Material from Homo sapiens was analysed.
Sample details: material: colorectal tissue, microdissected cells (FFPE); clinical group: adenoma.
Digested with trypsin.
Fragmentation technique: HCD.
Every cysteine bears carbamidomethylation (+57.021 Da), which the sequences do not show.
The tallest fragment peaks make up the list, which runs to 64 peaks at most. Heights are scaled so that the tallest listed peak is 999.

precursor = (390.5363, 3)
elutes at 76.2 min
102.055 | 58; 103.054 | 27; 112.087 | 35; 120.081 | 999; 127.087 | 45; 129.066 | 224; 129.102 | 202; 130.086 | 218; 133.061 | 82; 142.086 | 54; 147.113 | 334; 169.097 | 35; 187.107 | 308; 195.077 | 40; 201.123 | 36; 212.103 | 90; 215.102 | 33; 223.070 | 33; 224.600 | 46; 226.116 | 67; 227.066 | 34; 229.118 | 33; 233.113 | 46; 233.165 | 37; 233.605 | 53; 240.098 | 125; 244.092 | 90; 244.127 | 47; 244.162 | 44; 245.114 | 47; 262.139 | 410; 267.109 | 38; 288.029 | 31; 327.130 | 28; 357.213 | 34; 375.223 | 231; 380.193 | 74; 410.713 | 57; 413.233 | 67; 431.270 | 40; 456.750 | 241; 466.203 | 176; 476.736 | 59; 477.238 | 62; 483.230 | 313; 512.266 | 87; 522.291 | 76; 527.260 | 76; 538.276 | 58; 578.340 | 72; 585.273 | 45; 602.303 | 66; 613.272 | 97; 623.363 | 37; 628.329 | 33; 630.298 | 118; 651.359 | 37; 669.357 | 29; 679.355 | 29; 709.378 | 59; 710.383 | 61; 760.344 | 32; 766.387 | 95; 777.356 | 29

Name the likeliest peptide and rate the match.
  EQSRFFIDK	secure, 99%

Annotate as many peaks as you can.
102.055 a1+ | 112.087 imm. R-NH3 | 120.081 imm. F | 129.102 y1-H2O+ | 130.086 y1-NH3+ | 147.113 y1+ | 201.123 internal ID-CO | 229.118 internal ID | 240.098 b2-H2O+ | 244.127 y2-H2O+ | 245.114 y2-NH3+ | 262.139 y2+ | 327.130 b3-H2O+ | 357.213 y3-H2O+ | 375.223 y3+ | 413.233 y6++ | 456.750 y7++ | 483.230 b4-H2O+ | 512.266 y8-NH3++ | 522.291 y4+ | 538.276 internal SRFF | 630.298 b5-H2O+ | 669.357 y5+

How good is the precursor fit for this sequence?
-0.5 ppm, based on a calculated m/z of 390.5365.

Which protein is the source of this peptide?
Plasminogen receptor (KT) (PLGRKT, Q9HBL7), residues 139 to 147.

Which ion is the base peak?
The signal at m/z 120.081 corresponds to imm. F, namely the immonium ion of phenylalanine.